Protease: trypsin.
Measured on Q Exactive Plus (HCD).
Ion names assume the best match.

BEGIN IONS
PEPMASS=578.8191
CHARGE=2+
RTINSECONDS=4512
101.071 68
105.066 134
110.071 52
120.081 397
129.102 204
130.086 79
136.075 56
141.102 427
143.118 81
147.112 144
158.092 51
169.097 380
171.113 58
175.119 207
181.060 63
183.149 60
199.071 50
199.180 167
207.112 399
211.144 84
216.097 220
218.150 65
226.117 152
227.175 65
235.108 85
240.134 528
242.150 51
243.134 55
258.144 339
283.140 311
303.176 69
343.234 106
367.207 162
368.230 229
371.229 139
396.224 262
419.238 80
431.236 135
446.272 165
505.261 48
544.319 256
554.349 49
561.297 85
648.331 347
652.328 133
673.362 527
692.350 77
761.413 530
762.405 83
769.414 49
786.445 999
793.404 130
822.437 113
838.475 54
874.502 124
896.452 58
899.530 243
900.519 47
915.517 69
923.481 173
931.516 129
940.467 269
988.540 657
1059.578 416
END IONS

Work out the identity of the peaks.
175.119 [y1 +R]; 446.272 [y4 +LTG]; 561.297 [y5 +D]; 648.331 [y6 +S]; 761.413 [y7 +I]; 874.502 [y8 +I]; 931.516 [y9 +G]; 988.540 [y10 +G]; 1059.578 [y11 +A]; 169.097 [b2 +PA]; 226.117 [b3 +G]; 283.140 [b4 +G]; 396.224 [b5 +I]; 158.092 [y1-NH3]; 141.102 [a2]; 368.230 [a5]; 371.229 [GIIS internal]

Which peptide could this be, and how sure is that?
PAGGIISDLTGR (99%)

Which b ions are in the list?
b2, b3, b4 and b5.

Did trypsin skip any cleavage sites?
None were missed.

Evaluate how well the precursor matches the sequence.
The error is -1.0 ppm relative to the theoretical m/z of 578.8197.

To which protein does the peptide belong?
Major facilitator superfamily (MFS) profile domain-containing protein (AXG93_2506s1030, A0A176VZ04), residues 342 to 353.